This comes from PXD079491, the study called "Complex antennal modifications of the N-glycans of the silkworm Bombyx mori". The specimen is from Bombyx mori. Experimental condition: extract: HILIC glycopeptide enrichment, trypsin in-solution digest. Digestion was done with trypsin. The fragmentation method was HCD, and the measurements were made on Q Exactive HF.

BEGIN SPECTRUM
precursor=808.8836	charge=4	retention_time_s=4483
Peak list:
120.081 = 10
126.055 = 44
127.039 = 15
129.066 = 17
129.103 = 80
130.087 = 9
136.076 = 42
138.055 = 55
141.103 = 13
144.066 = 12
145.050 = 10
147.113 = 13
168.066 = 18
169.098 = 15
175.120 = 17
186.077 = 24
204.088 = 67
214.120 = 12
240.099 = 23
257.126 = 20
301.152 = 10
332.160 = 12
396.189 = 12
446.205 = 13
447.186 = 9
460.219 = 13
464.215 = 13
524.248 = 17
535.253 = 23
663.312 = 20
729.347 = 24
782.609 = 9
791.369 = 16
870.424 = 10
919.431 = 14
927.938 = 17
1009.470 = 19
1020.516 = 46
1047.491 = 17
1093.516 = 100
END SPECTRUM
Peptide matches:
- (+57.02)-VGSYAQQQQPAYDAQDNYKPGAQYTGAAGK [40%]
- another sequence or form [60%]
Neutral mass: 3231.505 Da
Identified fragments: 147.113 is y1, 1020.516 is y11, 870.424 is y17²⁺, 927.938 is y18²⁺, 1009.470 is y19²⁺, 1093.516 is y21²⁺, 729.347 is y21³⁺, 214.120 is b2, 301.152 is b3, 464.215 is b4, 535.253 is b5, 663.312 is b6, 791.369 is b7, 919.431 is b8, 1047.491 is b9, 130.087 is y1-NH3, 446.205 is b4-H2O, 129.103 is a1, 129.066 is internal GA, 141.103 is internal PA-CO, 169.098 is internal PA, 257.126 is internal QQ, 332.160 is internal PAY, 447.186 is internal PAYD, 460.219 is internal QPAY, 136.076 is imm(Y)